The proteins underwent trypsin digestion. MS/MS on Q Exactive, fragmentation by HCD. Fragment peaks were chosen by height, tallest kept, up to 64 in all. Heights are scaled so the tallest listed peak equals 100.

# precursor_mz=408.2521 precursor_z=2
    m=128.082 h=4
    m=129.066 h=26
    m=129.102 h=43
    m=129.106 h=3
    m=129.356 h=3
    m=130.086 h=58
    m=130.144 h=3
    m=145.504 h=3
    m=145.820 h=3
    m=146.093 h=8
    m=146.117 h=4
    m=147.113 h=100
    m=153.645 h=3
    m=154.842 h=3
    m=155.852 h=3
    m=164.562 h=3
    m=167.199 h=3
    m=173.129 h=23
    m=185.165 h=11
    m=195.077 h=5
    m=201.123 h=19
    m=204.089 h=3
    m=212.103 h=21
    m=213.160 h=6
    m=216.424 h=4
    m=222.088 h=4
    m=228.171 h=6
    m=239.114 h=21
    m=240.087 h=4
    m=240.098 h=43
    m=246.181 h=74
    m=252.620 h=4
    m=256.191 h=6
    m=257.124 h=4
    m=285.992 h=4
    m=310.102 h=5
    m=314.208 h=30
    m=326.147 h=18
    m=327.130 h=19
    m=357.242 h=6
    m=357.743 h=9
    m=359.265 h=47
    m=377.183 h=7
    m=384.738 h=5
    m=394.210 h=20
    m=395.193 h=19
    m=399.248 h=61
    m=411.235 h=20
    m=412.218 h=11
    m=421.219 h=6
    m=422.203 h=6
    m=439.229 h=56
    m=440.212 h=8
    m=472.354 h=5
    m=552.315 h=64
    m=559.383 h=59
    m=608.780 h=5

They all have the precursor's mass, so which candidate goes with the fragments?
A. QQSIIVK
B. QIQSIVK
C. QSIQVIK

A, peptide QQSIIVK. b and y ions matched: 6 for A, 3 for B and 2 for C.

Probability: 99%
Explained peaks: y(1)-H2O 129.102; y(1)-NH3 130.086; y(1) 147.113; int. SI-CO 173.129; int. IV-CO 185.165; int. SI 201.123; int. IV 213.160; y(2)-H2O 228.171; b(2)-H2O 239.114; b(2)-NH3 240.098; y(2) 246.181; b(2) 257.124; int. SII 314.208; b(3)-H2O 326.147; b(3)-NH3 327.130; y(3) 359.265; parent-H2O++ 399.248; b(4)-H2O 439.229; b(4)-NH3 440.212; y(4) 472.354; b(5)-H2O 552.315; y(5) 559.383